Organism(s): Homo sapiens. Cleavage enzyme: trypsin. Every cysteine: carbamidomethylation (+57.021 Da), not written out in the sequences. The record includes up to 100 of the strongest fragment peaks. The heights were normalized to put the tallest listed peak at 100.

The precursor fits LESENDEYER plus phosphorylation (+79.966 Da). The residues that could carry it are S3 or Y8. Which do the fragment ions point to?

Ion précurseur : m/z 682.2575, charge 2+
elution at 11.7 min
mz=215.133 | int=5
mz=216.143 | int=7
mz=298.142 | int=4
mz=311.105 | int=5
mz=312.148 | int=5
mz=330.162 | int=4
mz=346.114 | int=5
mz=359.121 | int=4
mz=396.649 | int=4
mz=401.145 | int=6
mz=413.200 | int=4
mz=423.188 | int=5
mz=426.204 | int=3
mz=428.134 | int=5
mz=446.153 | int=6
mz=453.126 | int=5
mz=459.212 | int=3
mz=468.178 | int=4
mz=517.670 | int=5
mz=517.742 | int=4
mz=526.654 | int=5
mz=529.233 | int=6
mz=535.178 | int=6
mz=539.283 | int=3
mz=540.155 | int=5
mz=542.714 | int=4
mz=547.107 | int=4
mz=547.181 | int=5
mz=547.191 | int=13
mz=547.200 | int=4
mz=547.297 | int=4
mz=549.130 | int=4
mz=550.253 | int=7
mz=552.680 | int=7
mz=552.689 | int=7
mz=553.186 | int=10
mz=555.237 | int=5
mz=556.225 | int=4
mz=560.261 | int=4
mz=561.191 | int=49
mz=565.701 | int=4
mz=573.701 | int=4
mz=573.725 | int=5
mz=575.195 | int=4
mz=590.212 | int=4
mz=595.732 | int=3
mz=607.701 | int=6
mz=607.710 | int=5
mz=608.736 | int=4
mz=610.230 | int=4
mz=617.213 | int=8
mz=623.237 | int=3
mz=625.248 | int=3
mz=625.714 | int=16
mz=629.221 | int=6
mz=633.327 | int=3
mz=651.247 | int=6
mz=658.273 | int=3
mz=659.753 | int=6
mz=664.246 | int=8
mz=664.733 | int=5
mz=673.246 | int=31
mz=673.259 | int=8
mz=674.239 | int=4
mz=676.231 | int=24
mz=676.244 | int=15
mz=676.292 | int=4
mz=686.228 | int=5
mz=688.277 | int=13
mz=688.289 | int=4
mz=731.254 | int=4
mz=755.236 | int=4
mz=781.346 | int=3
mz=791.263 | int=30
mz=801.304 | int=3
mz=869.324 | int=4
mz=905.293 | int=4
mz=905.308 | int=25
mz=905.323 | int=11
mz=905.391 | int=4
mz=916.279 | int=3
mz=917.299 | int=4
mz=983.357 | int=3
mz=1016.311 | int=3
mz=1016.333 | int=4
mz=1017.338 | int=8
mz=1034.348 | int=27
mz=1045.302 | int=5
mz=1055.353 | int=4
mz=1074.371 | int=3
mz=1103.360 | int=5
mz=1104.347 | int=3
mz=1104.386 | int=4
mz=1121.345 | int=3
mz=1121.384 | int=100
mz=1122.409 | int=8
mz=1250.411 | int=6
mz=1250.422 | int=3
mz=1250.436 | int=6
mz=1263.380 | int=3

LESENDEY[Phospho]ER, modified at Y8. Y8 fits y5 at 791.263, y6 at 905.308 and y7 at 1034.348; the alternative, S3, fails to.

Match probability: 99%
Fragment annotation:
330.162 b3
359.121 internal END
446.153 internal SEND
459.212 b4
517.670 y7 2+
547.191 y3
552.680 y8-NH3 2+
553.186 y8-NH3 2+ isotope
555.237 b5-H2O
556.225 b5-NH3
561.191 y8 2+
617.213 y9-NH3 2+
625.714 y9 2+
673.246 p-H2O 2+
676.231 y4
688.277 b6
791.263 y5
905.308 y6
1016.333 y7-H2O
1017.338 y7-NH3
1034.348 y7
1103.360 y8-H2O
1104.347 y8-NH3
1121.384 y8
1250.422 y9